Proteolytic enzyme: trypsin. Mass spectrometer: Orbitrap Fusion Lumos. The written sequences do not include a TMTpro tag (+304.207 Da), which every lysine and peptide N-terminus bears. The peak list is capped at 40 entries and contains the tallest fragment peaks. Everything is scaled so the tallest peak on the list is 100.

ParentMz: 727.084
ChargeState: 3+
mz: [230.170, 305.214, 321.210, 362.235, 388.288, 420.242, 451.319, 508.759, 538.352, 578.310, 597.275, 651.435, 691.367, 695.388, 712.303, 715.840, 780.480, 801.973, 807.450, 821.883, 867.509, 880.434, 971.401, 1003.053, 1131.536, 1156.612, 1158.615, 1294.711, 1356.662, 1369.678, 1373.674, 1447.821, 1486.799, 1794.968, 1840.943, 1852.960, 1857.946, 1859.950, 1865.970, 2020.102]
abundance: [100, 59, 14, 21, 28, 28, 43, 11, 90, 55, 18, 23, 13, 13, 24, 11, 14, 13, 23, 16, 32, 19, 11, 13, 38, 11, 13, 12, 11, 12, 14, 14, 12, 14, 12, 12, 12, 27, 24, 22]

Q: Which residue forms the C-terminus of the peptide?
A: K, that is, lysine.

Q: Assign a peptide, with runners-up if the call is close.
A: GTDTSNKSEISK
Confidence: 99%

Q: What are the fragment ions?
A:
| m/z | ion |
|---|---|
| 538.35 | y2 |
| 305.21 | intact tag |
| 578.31 | b3 |
| 451.32 | y1 |
| 867.51 | y5 |
| 651.44 | y3 |
| 362.24 | b1 |
| 880.43 | b6 |
| 780.48 | y4 |